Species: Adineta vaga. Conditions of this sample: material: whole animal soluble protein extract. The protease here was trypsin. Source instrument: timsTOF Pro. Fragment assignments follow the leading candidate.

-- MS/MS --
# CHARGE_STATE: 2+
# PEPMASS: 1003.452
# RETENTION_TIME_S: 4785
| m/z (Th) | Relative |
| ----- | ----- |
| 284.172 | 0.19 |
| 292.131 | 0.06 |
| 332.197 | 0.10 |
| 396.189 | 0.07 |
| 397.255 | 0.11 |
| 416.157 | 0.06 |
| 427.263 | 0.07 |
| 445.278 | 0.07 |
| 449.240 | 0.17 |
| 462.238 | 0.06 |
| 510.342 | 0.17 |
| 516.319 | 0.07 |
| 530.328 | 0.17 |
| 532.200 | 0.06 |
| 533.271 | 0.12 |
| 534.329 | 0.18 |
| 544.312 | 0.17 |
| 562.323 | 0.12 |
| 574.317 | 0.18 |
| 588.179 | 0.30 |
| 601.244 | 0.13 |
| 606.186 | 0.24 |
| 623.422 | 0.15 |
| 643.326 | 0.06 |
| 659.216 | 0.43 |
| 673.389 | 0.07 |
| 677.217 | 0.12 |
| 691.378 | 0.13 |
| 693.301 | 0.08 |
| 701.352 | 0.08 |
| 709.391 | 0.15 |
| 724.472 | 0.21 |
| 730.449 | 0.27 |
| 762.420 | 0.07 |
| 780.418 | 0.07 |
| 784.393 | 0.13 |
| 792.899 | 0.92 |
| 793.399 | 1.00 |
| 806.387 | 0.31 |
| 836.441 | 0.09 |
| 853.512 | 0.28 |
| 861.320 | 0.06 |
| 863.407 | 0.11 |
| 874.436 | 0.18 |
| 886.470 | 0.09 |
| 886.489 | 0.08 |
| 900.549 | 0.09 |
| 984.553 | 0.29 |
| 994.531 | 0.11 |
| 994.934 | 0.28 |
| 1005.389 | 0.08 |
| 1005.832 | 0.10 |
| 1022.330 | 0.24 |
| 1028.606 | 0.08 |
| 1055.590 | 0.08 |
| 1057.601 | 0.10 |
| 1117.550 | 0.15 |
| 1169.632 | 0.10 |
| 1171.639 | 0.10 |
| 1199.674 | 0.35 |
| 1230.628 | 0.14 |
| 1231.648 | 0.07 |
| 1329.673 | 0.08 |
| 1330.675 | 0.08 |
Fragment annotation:
mz,ion
284.172,y2+ +HK
397.255,y3+ +I
510.342,y4+ +L
623.422,y5+ +L
724.472,y6+ +T
853.512,y7+ +E
984.553,y8+ +M
1055.590,y9+ +A
1169.632,y10+ +N
1329.673,y11+ +C[+57.0215]
792.899,y14++ +PSA
874.436,y15++ +Y
606.186,b5+
677.217,b6+ +A
1022.330,b9+ +C[+57.0215]NA
588.179,b5-H2O+
659.216,b6-H2O+
994.934,precursor-NH3++
416.157,internal PSAC[+57.0215]
793.399,y14++ M+1
1330.675,y11+ M+1
Hits:
#1 C[+39.9949]DYPSAC[+57.0215]NAMETLLIHK 0.75
Precursor neutral mass: 2004.889 Da